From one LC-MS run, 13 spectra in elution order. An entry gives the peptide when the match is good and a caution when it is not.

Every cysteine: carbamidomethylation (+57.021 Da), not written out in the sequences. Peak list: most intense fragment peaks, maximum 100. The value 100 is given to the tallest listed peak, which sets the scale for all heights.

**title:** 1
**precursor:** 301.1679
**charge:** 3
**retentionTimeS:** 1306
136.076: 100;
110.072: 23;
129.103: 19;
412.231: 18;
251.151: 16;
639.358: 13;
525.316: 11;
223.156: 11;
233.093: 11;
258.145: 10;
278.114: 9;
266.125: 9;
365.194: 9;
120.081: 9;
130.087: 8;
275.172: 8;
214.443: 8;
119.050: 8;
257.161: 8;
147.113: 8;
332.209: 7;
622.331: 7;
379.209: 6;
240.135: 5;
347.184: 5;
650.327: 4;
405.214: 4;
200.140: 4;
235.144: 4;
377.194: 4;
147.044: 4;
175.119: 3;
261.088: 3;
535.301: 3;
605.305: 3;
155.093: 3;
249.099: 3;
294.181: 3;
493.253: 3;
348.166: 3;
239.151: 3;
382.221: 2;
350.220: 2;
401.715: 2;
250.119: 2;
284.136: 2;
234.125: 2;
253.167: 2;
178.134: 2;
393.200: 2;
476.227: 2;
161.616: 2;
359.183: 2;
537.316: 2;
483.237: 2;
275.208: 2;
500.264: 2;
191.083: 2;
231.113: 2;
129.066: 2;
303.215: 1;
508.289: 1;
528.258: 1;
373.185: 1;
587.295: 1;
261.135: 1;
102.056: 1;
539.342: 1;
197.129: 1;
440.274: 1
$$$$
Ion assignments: {"y1+ +K": 147.113, "y2+ +Q": 275.172, "y3+ +H": 412.231, "y4+ +L": 525.316, "y5+ +N": 639.358, "y6++ +Y": 401.715, "y1-H2O+": 129.103, "y1-NH3+": 130.087, "y2-H2O+": 257.161, "y2-NH3+": 258.145, "y4-NH3+": 508.289, "y5-NH3+": 622.331, "y6-NH3++": 393.200, "a2+": 235.144, "int(LH-CO)": 223.156, "int(YN-CO)": 250.119, "int(LH)": 251.151, "int(HQ)": 266.125, "int(YN)": 278.114, "int(NLH)": 365.194, "int(LHQ)": 379.209, "int(NLHQ)": 493.253, "int(YNLH)": 528.258, "Imm-H": 110.072, "Imm-Y": 136.076}
Call: VYNLHQK - high, 99%
Modifications: none | Bonds covered: 6 of 6 | Order taken from the database: none

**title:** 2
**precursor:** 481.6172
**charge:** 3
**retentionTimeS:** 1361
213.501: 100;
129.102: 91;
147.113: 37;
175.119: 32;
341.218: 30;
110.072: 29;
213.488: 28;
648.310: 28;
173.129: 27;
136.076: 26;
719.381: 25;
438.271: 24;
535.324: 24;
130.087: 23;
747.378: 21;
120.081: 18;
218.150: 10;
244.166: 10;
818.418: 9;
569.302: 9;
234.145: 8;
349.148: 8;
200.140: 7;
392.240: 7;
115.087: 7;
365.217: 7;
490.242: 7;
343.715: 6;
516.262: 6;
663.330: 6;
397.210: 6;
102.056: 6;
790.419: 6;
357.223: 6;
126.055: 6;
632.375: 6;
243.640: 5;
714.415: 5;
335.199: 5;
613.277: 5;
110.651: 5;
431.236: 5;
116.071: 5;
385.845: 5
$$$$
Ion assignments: {"y1+ +K": 147.113, "y2+ +P": 244.166, "y3+ +P": 341.218, "y4+ +P": 438.271, "y5+ +P": 535.324, "y6+ +P": 632.375, "y7++ +P": 365.217, "b6+": 714.415, "y1-H2O+": 129.102, "y1-NH3+": 130.087, "Imm-E": 102.056}
Call: KSKQELPPPPPPK - high, 99%
Modifications: none | Bonds covered: 7 of 12 | Organism: Homo sapiens | Order taken from the database: K1-L6

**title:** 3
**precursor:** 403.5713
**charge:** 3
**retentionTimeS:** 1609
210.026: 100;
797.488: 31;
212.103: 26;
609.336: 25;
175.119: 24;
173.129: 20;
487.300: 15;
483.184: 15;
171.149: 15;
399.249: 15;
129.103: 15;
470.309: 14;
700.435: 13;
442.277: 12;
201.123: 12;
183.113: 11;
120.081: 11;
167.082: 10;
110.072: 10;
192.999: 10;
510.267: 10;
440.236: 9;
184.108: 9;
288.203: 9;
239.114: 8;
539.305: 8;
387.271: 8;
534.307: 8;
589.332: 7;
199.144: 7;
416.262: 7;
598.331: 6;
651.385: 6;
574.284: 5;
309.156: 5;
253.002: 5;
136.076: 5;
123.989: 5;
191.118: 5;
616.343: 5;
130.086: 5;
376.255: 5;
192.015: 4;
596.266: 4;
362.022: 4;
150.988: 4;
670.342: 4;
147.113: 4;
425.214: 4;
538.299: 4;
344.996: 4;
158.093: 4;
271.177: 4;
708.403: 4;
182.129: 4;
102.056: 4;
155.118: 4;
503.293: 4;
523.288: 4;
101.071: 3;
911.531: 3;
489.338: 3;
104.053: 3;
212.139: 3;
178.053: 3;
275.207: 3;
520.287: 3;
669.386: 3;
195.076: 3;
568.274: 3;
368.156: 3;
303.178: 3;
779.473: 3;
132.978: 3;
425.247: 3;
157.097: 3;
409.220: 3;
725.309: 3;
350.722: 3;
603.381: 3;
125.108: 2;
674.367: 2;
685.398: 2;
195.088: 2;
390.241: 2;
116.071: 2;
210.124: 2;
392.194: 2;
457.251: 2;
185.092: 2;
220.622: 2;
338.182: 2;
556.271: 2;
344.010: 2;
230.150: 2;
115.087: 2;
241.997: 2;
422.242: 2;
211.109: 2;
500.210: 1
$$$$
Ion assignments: {"y1+ +K": 147.113, "y2+ +K": 275.207, "y3+ +T": 376.255, "y4+ +L": 489.338, "y5+ +N": 603.381, "y6+ +P": 700.435, "y6++": 350.722, "y7+ +P": 797.488, "y7++": 399.249, "y8+ +N": 911.531, "b2+ +LS": 201.123, "y1-H2O+": 129.103, "y1-NH3+": 130.086, "y7-H2O+": 779.473, "y7-H2O++": 390.241, "y10-H2O++": 539.305, "b2-H2O+": 183.113, "b10-NH3++": 523.288, "a2+": 173.129, "int(PNP)": 309.156, "int(PPNL)": 422.242, "int(PPNLTK)": 651.385}
Call: LSPNPPNLTKK - high, 99%
Modifications: none | Bonds covered: 9 of 10 | Organism: Homo sapiens | Order taken from the database: L1-S2
Another precursor seems to contribute: THEDIEAQIR (3+, m/z 404.54): y1+ 175.119, b2+ 239.114, y2+ 288.203, b3+ 368.156, y3+ 416.262, b4+ 483.184, y4+ 487.300, b5+ 596.266, y5+ 616.343, b6+ 725.309

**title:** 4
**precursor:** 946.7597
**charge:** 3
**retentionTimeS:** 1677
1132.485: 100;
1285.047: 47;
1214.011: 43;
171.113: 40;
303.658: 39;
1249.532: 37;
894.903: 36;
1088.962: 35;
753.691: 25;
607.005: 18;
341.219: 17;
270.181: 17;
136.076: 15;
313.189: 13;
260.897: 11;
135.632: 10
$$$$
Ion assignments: {"y15++": 894.903, "y19++": 1088.962, "y20++ +S": 1132.485, "y21++ +Y": 1214.011, "y22++ +A": 1249.532, "y23++ +A": 1285.047, "b2+ +GL": 171.113, "b3+ +V": 270.181, "b4+ +A": 341.219, "Imm-Y": 136.076}
Call: GLVAAYSGESDSEEEQERGGPEREEK - fairly high, 90%
Modifications: none | Bonds covered: 7 of 25 | Organism: Homo sapiens | Order taken from the database: G1-L2, G8-D11, S12-K26

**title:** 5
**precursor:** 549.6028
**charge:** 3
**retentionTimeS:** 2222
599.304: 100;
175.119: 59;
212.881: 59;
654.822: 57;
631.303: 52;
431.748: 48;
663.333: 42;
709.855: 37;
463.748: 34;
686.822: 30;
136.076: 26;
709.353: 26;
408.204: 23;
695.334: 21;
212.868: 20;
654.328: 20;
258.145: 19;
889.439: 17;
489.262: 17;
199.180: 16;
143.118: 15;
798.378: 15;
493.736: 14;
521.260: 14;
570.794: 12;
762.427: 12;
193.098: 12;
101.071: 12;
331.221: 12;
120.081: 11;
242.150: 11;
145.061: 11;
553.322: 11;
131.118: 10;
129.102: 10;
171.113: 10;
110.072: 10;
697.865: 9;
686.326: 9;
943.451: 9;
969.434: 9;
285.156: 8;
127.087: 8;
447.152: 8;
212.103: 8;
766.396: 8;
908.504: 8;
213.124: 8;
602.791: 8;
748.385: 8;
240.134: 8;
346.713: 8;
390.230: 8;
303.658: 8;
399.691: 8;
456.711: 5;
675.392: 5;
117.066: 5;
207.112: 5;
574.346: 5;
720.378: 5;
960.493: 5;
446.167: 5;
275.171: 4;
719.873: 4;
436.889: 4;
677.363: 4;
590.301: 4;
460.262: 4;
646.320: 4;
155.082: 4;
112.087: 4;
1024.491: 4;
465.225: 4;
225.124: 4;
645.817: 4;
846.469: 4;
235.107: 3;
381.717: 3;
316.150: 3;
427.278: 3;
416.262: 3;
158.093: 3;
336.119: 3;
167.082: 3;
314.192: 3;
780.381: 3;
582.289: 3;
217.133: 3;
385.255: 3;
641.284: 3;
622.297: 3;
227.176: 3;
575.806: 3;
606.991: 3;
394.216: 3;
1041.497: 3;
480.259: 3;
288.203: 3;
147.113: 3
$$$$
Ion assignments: {"y1+ +R": 175.119, "y2+ +R": 331.221, "y5++ +TFI": 346.713, "y6++ +S": 390.230, "y7++ +M(+15.99)": 463.748, "y8++ +D": 521.260, "y9++ +Y": 602.791, "y10++ +G": 631.303, "y11++ +Q": 695.334, "y13++ +GL": 780.381, "b2+ +SG": 145.061, "b3+ +L": 258.145, "y1-NH3+": 158.093, "y2-NH3+": 314.192, "y3-NH3+": 427.278, "y4-NH3+": 574.346, "y5-NH3+": 675.392, "y6-NH3+": 762.427, "y6-NH3++": 381.717, "y7-CH4SO++": 431.748, "y8-NH3+": 1024.491, "y8-CH4SO++": 489.262, "y9-CH4SO++": 570.794, "y10-CH4SO++": 599.304, "y10-H2O++": 622.297, "y11-CH4SO++": 663.333, "y11-H2O++": 686.326, "y11-NH3++": 686.822, "y13-CH4SO++": 748.385, "b3-H2O+": 240.134, "a2+": 117.066, "int(GYD)": 336.119, "Imm-Q": 101.071, "Imm-R-NH3": 112.087, "Imm-F": 120.081, "Imm-Y": 136.076}
Call: SGLQGYDM(+15.99)STFIRR - high, 99%
Modifications: oxidation on M8 | Bonds covered: 11 of 13 | Order taken from the database: T10-I12

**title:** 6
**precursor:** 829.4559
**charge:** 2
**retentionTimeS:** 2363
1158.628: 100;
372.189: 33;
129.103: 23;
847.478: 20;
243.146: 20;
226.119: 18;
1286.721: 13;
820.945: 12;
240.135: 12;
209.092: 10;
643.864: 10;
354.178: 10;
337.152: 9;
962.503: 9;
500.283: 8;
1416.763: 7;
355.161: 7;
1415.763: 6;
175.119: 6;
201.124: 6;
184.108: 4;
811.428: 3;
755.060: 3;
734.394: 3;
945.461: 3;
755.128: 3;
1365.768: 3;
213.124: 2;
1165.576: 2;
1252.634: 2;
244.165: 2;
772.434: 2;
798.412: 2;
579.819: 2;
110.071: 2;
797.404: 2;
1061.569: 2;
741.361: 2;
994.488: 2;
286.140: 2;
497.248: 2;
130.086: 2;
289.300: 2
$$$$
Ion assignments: {"y1+ +R": 175.119, "y6+": 734.394, "y7+ +L": 847.478, "y8+ +D": 962.503, "y9+ +V": 1061.569, "y10+ +P": 1158.628, "y10++": 579.819, "y11+ +K": 1286.721, "y11++": 643.864, "y12+ +E": 1415.763, "y13++ +K": 772.434, "b2+ +NK": 243.146, "b3+ +E": 372.189, "b4+ +K": 500.283, "b7+ +PVD": 811.428, "b2-NH3+": 226.119, "b3-H2O+": 354.178, "b3-NH3+": 355.161, "p-NH3++": 820.945, "y12+ M+1": 1416.763}
Call: NKEKPVDLQNFGLR - high, 99%
Modifications: none | Bonds covered: 9 of 13 | Organism: Homo sapiens | Order taken from the database: Q9-L13

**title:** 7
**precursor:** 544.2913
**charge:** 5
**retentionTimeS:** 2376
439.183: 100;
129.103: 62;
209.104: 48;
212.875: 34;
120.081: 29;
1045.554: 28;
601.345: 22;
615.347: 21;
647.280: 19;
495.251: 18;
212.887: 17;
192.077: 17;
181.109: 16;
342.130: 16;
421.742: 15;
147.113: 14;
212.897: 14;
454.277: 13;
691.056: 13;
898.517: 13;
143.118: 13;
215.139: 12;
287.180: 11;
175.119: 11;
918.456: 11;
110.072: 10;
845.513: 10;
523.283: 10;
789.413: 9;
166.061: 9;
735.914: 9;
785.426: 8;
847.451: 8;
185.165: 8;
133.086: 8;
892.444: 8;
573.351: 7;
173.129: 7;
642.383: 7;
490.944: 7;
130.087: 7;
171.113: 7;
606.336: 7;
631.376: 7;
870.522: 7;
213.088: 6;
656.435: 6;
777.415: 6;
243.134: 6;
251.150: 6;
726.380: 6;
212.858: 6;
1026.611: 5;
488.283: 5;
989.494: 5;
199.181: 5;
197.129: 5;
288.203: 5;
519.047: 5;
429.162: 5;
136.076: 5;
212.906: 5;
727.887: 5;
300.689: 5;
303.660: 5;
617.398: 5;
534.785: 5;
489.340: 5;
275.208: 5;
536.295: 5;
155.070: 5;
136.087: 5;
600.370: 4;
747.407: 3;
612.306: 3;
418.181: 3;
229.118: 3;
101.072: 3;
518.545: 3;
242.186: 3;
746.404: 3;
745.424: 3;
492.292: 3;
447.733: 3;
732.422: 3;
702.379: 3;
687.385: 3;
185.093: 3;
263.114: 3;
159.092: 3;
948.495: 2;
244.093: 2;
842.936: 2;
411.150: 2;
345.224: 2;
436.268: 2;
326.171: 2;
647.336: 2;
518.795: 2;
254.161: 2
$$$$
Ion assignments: {"y1+ +K": 147.113, "y2+ +K": 275.208, "y4+ +TL": 489.340, "y5+ +Q": 617.398, "y6+ +D": 732.422, "y8+ +DT": 948.495, "y9+ +P": 1045.554, "y9++": 523.283, "y12++ +SIK": 687.385, "y13++ +P": 735.914, "y13+++": 490.944, "y18+++": 691.056, "b2+ +AH": 209.104, "b6+": 647.280, "y1-H2O+": 129.103, "y1-NH3+": 130.087, "y5-NH3+": 600.370, "y5-NH3++": 300.689, "a2+": 181.109, "int(PED)": 342.130, "int(PDTD)": 429.162, "int(PPED)": 439.183, "int(PRLS)": 454.277, "int(PRLSF)": 601.345, "Imm-Q": 101.072, "Imm-H": 110.072, "Imm-F": 120.081}
Call: AHPPEDPRLSFPSIKPDTDQTLKK - fairly high, 90%
Modifications: none | Bonds covered: 11 of 23 | Organism: Homo sapiens | Order taken from the database: A1-H2, P3-D6, P7-F11, S13-K15, D17-T18, T21-L22

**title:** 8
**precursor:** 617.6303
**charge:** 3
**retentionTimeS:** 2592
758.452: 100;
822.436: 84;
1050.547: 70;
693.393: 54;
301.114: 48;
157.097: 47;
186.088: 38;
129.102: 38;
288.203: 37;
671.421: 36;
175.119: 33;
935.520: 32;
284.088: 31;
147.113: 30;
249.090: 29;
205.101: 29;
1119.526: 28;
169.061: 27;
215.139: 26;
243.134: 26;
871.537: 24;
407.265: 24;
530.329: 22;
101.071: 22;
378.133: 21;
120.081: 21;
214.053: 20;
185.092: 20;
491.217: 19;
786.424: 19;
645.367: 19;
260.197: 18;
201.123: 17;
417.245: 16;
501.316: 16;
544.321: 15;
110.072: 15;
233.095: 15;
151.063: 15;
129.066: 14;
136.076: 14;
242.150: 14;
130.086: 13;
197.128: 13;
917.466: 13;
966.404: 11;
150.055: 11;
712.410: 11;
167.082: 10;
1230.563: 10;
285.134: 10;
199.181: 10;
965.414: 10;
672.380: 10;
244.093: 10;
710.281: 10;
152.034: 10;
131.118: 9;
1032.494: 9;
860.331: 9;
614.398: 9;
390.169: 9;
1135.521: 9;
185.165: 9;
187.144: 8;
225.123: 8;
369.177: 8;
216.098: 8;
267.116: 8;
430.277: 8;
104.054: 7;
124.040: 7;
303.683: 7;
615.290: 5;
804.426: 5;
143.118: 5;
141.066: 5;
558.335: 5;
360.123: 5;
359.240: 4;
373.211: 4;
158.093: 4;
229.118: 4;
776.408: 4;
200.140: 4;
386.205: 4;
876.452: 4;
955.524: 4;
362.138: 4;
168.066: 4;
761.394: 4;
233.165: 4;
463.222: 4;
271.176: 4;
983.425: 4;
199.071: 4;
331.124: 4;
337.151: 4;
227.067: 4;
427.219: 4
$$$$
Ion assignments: {"y1+ +K": 147.113, "y2+ +L": 260.197, "y3+ +F": 407.265, "y4+ +H": 544.321, "y5+ +Q": 672.380, "y6+ +N": 786.424, "y7+ +M": 917.466, "y8+ +D": 1032.494, "y9+ +S": 1119.526, "b2+ +TM(+15.99)": 249.090, "b3+ +E": 378.133, "b4+ +L": 491.217, "y1-H2O+": 129.102, "y1-NH3+": 130.086, "y10-NH3+": 1230.563, "y10-H2O++": 615.290, "b2-CH4SO+": 185.092, "b3-H2O+": 360.123, "b4-CH4SO+": 427.219, "a4+": 463.222, "Imm-Q": 101.071, "Imm-M": 104.054, "Imm-H": 110.072, "Imm-F": 120.081}
Call: TM(+15.99)ELLQSDMNQHFLK - high, 99%
Modifications: oxidation on M2 | Bonds covered: 12 of 14 | Organism: Homo sapiens | Order taken from the database: T1-M2, L5-Q6

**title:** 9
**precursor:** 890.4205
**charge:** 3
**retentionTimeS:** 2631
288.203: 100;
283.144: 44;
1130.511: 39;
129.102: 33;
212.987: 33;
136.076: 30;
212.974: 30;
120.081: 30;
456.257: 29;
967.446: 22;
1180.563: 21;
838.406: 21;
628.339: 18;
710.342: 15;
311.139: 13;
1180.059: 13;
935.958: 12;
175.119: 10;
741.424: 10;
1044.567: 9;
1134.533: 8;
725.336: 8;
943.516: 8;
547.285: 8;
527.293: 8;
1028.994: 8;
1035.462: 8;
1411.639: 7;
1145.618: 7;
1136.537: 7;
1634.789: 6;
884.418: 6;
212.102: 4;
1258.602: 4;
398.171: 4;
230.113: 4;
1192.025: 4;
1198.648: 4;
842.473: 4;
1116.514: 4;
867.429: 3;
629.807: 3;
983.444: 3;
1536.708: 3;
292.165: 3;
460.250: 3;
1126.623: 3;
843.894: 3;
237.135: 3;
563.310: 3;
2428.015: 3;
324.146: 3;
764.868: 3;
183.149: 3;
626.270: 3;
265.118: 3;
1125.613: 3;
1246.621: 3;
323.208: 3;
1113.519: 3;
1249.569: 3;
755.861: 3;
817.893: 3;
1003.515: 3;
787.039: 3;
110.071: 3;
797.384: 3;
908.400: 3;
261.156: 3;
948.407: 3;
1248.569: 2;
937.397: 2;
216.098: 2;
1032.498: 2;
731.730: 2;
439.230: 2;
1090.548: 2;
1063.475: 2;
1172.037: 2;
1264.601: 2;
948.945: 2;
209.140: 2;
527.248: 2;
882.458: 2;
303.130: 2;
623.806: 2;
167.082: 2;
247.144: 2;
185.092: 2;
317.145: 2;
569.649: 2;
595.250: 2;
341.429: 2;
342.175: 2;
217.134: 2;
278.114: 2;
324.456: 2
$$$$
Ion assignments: {"y1+ +R": 175.119, "y2+ +I": 288.203, "y4+ +GD": 460.250, "y5+ +S": 547.285, "y6+ +Y": 710.342, "y7+ +Q": 838.406, "y8+ +E": 967.446, "y9+ +Y": 1130.511, "y10+ +K": 1258.602, "y10++": 629.807, "y13+ +VNY": 1634.789, "y13++": 817.893, "y14++ +V": 867.429, "y15++ +H": 935.958, "y16++ +W": 1028.994, "y18++ +SQ": 1136.537, "y19++ +S": 1180.059, "y19+++": 787.039, "b2+ +FY": 311.139, "b3+ +S": 398.171, "b8+": 1035.462, "b9+ +V": 1134.533, "b10+ +N": 1248.569, "b11+ +Y": 1411.639, "b5-H2O+": 595.250, "a2+": 283.144, "p-H2O+++": 884.418, "int(HV-CO)": 209.140, "int(SQ)": 216.098, "int(HV)": 237.135, "int(NY)": 278.114, "int(YK)": 292.165, "int(SSQ)": 303.130, "int(WH)": 324.146, "Imm-H": 110.071, "Imm-F": 120.081, "Imm-Y": 136.076, "y19++ M+1": 1180.563, "b10+ M+1": 1249.569}
Call: FYSSQWHVVNYKYEQYSGDIR - high, 99%
Modifications: none | Bonds covered: 17 of 20 | Organism: Homo sapiens | Order taken from the database: F1-Y2, S4-Q5, G18-D19

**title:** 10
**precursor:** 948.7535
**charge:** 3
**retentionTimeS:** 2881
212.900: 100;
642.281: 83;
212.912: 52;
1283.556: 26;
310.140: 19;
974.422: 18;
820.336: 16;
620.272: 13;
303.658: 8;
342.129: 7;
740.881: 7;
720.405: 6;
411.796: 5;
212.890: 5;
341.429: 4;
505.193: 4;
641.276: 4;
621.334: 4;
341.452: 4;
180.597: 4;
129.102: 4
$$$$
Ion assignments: {"y5+": 620.272, "y8+ +PEQ": 974.422, "y11+ +PPD": 1283.556, "y11++": 642.281, "b7+": 820.336, "y1-H2O+": 129.102, "int(PPD)": 310.140, "int(PED)": 342.129, "int(PEDY)": 505.193}
Call: DISPEDYIDTESPVPPDPEQPDCTK - low, 60%; none of these - low, 40%

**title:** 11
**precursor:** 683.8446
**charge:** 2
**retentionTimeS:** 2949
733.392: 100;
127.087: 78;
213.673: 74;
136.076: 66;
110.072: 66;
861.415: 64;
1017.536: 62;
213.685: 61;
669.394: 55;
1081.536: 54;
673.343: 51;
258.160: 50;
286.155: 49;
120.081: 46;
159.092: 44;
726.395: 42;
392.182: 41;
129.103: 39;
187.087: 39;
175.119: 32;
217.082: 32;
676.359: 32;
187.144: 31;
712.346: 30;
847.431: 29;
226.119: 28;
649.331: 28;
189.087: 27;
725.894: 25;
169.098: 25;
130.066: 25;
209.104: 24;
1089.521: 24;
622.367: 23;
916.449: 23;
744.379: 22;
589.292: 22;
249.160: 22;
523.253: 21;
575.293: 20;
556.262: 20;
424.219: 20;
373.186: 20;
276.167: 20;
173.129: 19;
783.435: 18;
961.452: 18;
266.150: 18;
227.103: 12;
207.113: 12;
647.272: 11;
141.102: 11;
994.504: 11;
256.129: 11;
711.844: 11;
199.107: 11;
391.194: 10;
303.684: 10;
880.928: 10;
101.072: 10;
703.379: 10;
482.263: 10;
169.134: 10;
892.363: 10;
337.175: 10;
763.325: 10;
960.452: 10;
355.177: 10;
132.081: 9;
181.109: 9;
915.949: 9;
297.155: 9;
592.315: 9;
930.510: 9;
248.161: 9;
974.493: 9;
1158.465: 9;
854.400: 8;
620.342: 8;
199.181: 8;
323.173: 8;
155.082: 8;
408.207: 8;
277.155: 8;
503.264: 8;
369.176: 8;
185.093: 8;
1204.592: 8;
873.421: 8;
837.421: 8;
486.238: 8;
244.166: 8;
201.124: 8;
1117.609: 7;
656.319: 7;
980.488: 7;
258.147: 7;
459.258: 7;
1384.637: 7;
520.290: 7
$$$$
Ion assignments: {"y2+ +TK": 248.161, "y4+ +M(+15.99)Q": 523.253, "y6+ +PI": 733.392, "y7+ +N": 847.431, "y7++": 424.219, "y8+ +F": 994.504, "y9+ +S": 1081.536, "b2+ +VW": 286.155, "b3+ +S": 373.186, "y1-H2O+": 129.103, "y4-CH4SO+": 459.258, "y6-CH4SO+": 669.394, "y7-CH4SO+": 783.435, "y8-CH4SO+": 930.510, "y9-CH4SO+": 1017.536, "b3-H2O+": 355.177, "a2+": 258.160, "int(PIM(+15.99)Q)": 486.238, "Imm-Q": 101.072, "Imm-F": 120.081, "Imm-W": 159.092}
Call: VWSFNPIM(+15.99)QTK - high, 99%
Modifications: oxidation on M8 | Bonds covered: 6 of 10 | Organism: Homo sapiens | Order taken from the database: V1-W2, P6-I7, M8-Q9, T10-K11

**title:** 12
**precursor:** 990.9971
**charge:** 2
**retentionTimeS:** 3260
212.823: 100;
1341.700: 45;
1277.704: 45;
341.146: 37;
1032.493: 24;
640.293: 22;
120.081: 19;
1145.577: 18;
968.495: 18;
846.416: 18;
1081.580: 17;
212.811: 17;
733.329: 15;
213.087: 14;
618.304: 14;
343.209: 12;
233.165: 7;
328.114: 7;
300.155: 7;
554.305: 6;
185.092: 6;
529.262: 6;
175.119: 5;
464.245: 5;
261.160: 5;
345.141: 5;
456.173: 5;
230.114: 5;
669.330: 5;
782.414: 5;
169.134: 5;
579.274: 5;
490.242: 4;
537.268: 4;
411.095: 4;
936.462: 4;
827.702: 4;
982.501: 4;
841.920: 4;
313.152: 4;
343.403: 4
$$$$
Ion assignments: {"y1+ +R": 175.119, "y3+ +PA": 343.209, "y4+ +M(+15.99)": 490.242, "y5+ +Q": 618.304, "y6+ +D": 733.329, "y7+ +L": 846.416, "y8+ +W": 1032.493, "y9+ +L": 1145.577, "y11+ +PV": 1341.700, "b3+ +IAD": 300.155, "b6+ +PDQ": 640.293, "y5-CH4SO+": 554.305, "y6-CH4SO+": 669.330, "y7-CH4SO+": 782.414, "y8-CH4SO+": 968.495, "y9-CH4SO+": 1081.580, "y11-CH4SO+": 1277.704, "int(DPD)": 328.114, "int(PDQ)": 341.146, "int(DPDQ)": 456.173, "int(PDQPV)": 537.268}
Call: IADPDQPVLWLDQM(+15.99)PAR - high, 99%
Modifications: oxidation on M14 | Bonds covered: 10 of 16 | Order taken from the database: I1-D3, P4-Q6, P7-V8, P15-A16

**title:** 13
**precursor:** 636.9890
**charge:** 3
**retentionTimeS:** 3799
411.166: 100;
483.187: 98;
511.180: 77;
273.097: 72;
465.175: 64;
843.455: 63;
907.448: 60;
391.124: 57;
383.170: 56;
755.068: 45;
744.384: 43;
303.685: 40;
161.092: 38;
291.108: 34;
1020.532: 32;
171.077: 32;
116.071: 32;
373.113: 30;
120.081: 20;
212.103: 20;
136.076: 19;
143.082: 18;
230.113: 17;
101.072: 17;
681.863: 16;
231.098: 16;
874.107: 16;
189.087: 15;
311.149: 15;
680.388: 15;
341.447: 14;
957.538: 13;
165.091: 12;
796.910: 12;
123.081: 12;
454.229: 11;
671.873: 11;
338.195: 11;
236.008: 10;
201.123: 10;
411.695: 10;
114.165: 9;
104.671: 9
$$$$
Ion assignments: {"y5+": 744.384, "y6+ +Y": 907.448, "y6++": 454.229, "y7+ +L": 1020.532, "y11++": 681.863, "y13++ +TE": 796.910, "b2+ +ST": 189.087, "y5-CH4SO+": 680.388, "y6-CH4SO+": 843.455, "b2-H2O+": 171.077, "a2+": 161.092, "int(ASA-H2O)": 212.103, "int(ASA)": 230.113, "Imm-Q": 101.072, "Imm-F": 120.081, "Imm-Y": 136.076}
Call: STQTEASALLYFFM(+15.99)RK - fairly high, 90%
Modifications: oxidation on M14 | Bonds covered: 6 of 15 | Organism: Homo sapiens | Order taken from the database: S1-T2, T4-E5, A6-L9, F12-K16

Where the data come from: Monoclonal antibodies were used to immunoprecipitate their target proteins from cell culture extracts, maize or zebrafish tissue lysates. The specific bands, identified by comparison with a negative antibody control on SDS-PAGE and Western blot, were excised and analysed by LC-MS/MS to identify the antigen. Antibody cross-linked to CNBr-activated Sepharose 4B, pull-down from membrane or nuclear extracts; target band excised from Coomassie-stained SDS-PAGE, in-gel digested; LC-MS/MS on Q Exactive or LTQ Orbitrap Velos. Conditions of this sample: material: SDS-PAGE gel band of immunoprecipitate; treatment: immunoprecipitation with monoclonal antibody; extract: antibody pull-down, in-gel digest. Proteins were proteolysed with trypsin. Fragmentation | HCD.